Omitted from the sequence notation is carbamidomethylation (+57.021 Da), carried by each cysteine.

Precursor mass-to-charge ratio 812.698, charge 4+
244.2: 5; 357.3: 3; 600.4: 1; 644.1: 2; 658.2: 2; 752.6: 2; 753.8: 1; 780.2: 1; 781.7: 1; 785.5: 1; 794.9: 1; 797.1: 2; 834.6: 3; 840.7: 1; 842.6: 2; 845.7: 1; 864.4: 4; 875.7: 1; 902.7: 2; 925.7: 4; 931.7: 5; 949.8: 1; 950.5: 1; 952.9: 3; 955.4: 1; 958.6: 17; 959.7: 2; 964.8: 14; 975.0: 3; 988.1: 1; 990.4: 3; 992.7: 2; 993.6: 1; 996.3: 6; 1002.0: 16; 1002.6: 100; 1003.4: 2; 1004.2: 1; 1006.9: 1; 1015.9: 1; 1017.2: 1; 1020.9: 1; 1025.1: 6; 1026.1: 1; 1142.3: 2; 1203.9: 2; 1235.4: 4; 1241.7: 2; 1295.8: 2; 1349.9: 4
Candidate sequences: {"RGPPVATTPPLPPHLSAEETPLFLADSVIPK": "90%"}
Modified residues: none | Theoretical neutral mass: 3246.7652 Da | Matched intensity: 63% | Bond coverage: 6 of 30 | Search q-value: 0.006 | From protein: Metabotropic glutamate receptor 1 (Grm1, P97772) | Residues: 981-1011 | Observed mass: 3246.763 Da | Residues whose order the peaks leave open: R1-T20, P21-A25, P30-K31
Fragment ions: 244.2 y2 | 357.3 y3 | 658.2 y6 | 1025.1 b20^2 | 864.4 b25^3 | 902.7 b26^3 | 931.7 b27^3 | 964.8 b28^3 | 1002.6 b29^3 | 958.6 b28-H2O^3

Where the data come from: The sample originates from Mus musculus. The protease used was trypsin. The instrument in this experiment was LTQ Orbitrap; ions were fragmented by CID. Fragment m/z values are accurate only to about 0.5.